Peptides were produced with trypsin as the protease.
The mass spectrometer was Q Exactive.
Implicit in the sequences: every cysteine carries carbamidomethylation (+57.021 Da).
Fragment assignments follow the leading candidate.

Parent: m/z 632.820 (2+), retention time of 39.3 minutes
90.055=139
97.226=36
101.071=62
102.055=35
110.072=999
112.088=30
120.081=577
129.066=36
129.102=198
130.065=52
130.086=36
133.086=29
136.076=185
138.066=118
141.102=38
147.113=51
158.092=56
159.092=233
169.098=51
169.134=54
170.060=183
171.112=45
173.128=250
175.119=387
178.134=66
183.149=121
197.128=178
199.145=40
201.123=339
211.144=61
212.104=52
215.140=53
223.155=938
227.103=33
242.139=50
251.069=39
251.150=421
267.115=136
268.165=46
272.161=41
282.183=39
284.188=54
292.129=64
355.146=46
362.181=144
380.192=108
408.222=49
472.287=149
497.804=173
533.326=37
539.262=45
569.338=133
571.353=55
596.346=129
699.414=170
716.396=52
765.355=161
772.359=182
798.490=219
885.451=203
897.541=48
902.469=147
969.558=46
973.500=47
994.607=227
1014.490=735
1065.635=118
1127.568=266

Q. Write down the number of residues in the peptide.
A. 10 residues.

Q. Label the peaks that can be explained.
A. 102.055 immonium E | 110.072 immonium H | 112.088 immonium R-NH3 | 120.081 immonium F | 158.092 y1-NH3 | 173.128 internal IS-CO | 175.119 y1 | 201.123 internal IS | 223.155 a2 | 251.150 b2 | 362.181 b3-H2O | 380.192 b3 | 539.262 y4-NH3 | 772.359 y6 | 885.451 y7 | 1014.490 y8 | 1127.568 y9

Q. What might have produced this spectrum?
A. HIEISESFFR (prob. 99%)